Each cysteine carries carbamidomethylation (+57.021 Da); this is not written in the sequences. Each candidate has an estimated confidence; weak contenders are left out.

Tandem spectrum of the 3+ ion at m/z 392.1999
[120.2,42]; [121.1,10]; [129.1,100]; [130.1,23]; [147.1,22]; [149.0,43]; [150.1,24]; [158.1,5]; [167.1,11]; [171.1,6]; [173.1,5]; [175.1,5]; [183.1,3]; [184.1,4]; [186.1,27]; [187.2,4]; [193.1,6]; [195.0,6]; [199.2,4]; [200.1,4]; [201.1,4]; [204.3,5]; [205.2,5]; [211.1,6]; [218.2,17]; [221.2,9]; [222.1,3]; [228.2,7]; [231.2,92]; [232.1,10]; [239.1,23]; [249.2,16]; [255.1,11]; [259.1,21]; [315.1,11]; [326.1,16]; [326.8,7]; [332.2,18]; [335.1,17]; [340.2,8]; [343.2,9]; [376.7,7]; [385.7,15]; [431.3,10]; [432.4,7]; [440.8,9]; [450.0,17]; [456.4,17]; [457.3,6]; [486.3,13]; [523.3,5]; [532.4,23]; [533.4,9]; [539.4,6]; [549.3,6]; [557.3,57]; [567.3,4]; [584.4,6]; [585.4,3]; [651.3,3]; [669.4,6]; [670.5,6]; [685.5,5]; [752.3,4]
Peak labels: y1 +K = 147.1, y2 +A = 218.2, y3 +N = 332.2, y4 +V = 431.3, y5 +T = 532.4, y6 +H = 669.4, y6(2+) = 335.1, y7(2+) +T = 385.7, y9(2+) +GA = 450.0, y10(2+) +F = 523.3, y1-H2O = 129.1, y9-H2O(2+) = 440.8, b2-H2O = 259.1, a2 = 249.2, F immonium = 120.2, y5 iso1 = 533.4
Proposed peptides:
* EFGATHTVNAK (prob. 0.99)
Modified residues: none | Molecular formula: C51H79N15O17 | Monoisotopic mass: 1173.5778 Da | Precursor error: +0.0 ppm | Cleavages seen: 9 of 10 | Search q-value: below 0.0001 | Protein: Zinc-dependent alcohol dehydrogenase AdhE2 (adhE2, I7GBX4) | Residues: 222-232 | Species: Mycolicibacterium smegmatis | Neutral mass: 1173.578 Da | Residues the ladder does not order: G3-A4

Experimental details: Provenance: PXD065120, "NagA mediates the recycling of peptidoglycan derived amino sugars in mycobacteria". The sample under study is from Mycolicibacterium smegmatis. Experimental condition: material: whole cells; medium: Middlebrook 7H9; time: mid-exponential phase (OD600 0.8); genotype: wild type. Protein digestion was performed with trypsin. Spectrometer: Orbitrap Fusion. The fragment scans are low resolution (about ±0.5 m/z).